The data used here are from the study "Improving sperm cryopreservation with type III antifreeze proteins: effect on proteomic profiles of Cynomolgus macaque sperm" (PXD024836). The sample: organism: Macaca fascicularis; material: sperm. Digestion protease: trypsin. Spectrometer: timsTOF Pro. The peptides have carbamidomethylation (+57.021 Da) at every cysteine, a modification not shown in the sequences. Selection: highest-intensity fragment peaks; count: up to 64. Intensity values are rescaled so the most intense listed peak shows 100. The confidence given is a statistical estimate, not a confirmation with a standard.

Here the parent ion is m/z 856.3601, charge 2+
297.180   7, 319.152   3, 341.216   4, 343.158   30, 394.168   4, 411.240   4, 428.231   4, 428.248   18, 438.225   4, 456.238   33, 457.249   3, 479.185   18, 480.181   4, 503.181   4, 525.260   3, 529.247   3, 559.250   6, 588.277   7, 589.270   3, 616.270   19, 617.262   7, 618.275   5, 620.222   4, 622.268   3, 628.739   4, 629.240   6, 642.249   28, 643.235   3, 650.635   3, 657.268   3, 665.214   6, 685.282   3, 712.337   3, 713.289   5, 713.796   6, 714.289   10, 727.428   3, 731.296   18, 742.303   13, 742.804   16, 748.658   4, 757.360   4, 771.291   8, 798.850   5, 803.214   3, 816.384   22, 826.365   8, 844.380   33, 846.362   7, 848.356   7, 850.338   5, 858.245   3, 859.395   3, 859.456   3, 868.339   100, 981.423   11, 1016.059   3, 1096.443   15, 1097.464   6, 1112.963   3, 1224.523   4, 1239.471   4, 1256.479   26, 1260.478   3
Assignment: DLGGICDLPEYCDGK
Match probability: 0.99
Close rivals: none in contention
Modifications: only the fixed ones
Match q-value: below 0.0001
Measured neutral mass: 1710.706 Da
Order not shown by the fragments: C12-K15
Peak annotations: 868.339 [y7], 456.238 [b5], 844.380 [b8], 343.158 [b4], 642.249 [y5], 1256.479 [y10], 816.384 [a8], 616.270 [b6], 731.296 [b7], 479.185 [y4], 428.248 [a5], 742.804 [y13^2+ M+1], 1096.443 [y9], 742.303 [y13^2+], 981.423 [y8], 826.365 [b8-H2O], 771.291 [y6], 588.277 [a6], 713.796 [y12^2+], 629.240 [y10^2+ M+1], 665.214 [internal-PEYCD], 798.850 [y14^2+], 713.289 [b7-H2O], 850.338 [y7-H2O], 628.739 [y10^2+], 341.216 [internal-LGGI], 438.225 [b5-H2O], 620.222 [y10-NH3^2+], 1239.471 [y10-NH3], 685.282 [y11^2+]